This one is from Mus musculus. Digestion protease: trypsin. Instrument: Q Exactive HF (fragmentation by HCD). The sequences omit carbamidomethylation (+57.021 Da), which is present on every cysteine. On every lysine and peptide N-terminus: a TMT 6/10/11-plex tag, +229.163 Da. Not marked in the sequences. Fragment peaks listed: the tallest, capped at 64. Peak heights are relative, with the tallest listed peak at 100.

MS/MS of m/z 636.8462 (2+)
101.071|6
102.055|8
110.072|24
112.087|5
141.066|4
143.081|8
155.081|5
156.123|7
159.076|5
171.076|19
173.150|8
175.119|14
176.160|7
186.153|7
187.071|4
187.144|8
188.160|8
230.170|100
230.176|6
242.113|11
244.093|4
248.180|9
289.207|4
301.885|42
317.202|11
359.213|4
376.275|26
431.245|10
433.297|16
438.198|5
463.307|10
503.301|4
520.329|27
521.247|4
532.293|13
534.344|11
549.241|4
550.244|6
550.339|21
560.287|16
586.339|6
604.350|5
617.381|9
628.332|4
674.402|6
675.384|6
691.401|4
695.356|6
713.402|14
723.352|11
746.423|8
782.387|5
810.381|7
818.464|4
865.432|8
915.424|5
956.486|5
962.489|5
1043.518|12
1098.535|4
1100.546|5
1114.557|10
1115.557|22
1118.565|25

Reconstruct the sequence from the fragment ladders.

Charge 2+ and m/z 636.8462 put the neutral mass of the precursor at 1271.678 Da.

y ladder, read from the C-terminal end, beginning with water plus a proton (19.018):
y1 376.275: +357.257 = K(+229.16)
y2 463.307: +87.032 = S
y3 550.339: +87.032 = S
y4 713.402: +163.063 = Y
y6 956.486: +243.084 = a gap that may be D + Q, or E + N, or G + W (this step gives no order)
Last y ion to MH+: 316.20 = S with the terminal +229.16

We read the b series from the N-terminus, starting from a proton (1.007):
b1 317.202: +316.195 = S with the terminal +229.16
b2 431.245: +114.043 = N
b3 560.287: +129.042 = E
b4 723.352: +163.065 = Y
b5 810.381: +87.029 = S
Mass difference, last b ion to MH+ minus H2O: 444.29 = a gap that may be K(+229.16) + S (this step gives no order)

Answer: the peptide is SNEYSSK, with calculated mass 1271.676 Da.

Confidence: high
Identified fragments: 102.055 is immonium E, 230.170 is whole tag, 289.207 is a1, 317.202 is b1, 376.275 is y1, 431.245 is b2, 463.307 is y2, 532.293 is a3, 550.339 is y3, 560.287 is b3, 628.332 is p-NH3++, 695.356 is a4, 713.402 is y4, 723.352 is b4, 782.387 is a5, 810.381 is b5, 956.486 is y6